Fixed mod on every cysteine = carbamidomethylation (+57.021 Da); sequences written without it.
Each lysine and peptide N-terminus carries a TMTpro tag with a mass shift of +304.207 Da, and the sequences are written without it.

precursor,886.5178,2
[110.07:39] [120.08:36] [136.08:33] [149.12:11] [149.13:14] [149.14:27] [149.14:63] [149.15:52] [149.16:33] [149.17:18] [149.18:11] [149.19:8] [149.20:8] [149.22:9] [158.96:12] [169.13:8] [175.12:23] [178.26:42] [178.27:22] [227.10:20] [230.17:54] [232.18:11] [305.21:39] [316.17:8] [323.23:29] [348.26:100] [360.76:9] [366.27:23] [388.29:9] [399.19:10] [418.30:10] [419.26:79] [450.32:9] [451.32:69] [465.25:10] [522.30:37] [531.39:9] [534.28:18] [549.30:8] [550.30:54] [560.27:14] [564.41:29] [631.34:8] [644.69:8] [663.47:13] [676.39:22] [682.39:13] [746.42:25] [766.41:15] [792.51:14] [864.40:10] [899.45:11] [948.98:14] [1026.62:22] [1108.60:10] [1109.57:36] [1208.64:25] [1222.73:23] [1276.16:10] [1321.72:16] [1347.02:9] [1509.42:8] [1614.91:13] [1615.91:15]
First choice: NMPVSFEVIK (99%)
Mods: only the fixed ones | Elemental formula: C69[13C]14H136N14[15N]4O21S | Precursor error: +0.6 ppm | Bonds covered: 7 of 9 | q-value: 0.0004 | Taxon: Mus musculus | Residues the ladder does not order: P3-V4, S5-F6
Peak annotations:
  120.08 immonium F
  305.21 intact tag
  419.26 b1
  451.32 y1
  522.30 a2
  550.30 b2
  560.27 PVSFE internal
  564.41 y2
  663.47 y3
  746.42 b4
  792.51 y4
  1026.62 y6
  1109.57 b7
  1208.64 b8
  1222.73 y8
  1321.72 b9

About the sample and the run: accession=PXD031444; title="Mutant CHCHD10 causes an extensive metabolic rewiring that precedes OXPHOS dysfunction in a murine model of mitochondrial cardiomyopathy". Source organism: Mus musculus. Conditions of this sample: material: heart. Proteins were subjected to digestion with trypsin. Fragmentation: HCD; instrument: Orbitrap Fusion Lumos.